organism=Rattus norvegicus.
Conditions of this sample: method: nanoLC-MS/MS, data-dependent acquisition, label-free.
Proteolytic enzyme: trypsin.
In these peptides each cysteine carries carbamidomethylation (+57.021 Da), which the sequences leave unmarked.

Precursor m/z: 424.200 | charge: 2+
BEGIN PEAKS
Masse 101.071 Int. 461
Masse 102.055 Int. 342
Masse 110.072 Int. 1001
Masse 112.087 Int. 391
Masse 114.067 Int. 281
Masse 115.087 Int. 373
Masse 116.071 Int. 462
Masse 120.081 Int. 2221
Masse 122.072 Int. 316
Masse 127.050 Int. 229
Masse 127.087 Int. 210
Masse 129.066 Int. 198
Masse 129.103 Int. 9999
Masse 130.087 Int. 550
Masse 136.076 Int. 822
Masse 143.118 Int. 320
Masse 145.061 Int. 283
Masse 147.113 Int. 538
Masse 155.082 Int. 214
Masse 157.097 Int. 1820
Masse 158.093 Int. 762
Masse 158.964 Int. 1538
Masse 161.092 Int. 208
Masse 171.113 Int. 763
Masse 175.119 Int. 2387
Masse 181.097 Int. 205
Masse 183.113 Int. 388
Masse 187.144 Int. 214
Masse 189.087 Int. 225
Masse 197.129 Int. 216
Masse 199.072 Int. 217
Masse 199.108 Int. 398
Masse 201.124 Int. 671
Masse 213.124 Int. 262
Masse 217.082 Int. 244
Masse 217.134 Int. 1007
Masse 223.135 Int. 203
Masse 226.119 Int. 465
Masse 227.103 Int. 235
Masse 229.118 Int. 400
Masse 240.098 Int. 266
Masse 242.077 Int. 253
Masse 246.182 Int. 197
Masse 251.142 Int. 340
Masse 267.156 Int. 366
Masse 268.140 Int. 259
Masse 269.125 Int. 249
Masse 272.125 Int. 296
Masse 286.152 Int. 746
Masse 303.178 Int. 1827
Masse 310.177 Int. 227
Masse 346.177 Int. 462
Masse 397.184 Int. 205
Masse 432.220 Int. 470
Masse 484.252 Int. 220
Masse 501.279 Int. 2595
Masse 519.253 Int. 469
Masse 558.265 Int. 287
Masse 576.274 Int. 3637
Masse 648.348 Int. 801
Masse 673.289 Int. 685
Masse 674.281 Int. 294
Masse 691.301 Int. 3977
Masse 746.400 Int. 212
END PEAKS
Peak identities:
| m/z | ion |
|---|---|
| 101.07 | imm. Q |
| 102.06 | imm. E |
| 112.09 | imm. R-NH3 |
| 127.05 | internal GS-H2O |
| 129.10 | a1 |
| 145.06 | internal GS |
| 157.10 | b1 |
| 158.09 | y1-NH3 |
| 175.12 | y1 |
| 189.09 | internal SE-CO |
| 199.07 | internal SE-H2O |
| 217.08 | internal SE |
| 272.13 | b2 |
| 286.15 | y2-NH3 |
| 303.18 | y2 |
| 432.22 | y3 |
| 519.25 | y4 |
| 558.27 | y5-H2O |
| 576.27 | y5 |
| 674.28 | y6-NH3 |
| 691.30 | y6 |
Leading candidate: (carb)-IDGSEQR
Estimated probability: 0.85
Could also be: none close
Chemical formula: C32H54N12O15 | Monoisotopic mass: 846.3832 Da | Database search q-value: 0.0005 | From protein: Ig kappa chain C region, A allele (P01836) | Residues: 42-48 | Taxon: Rattus norvegicus | Stretches of unproven order: none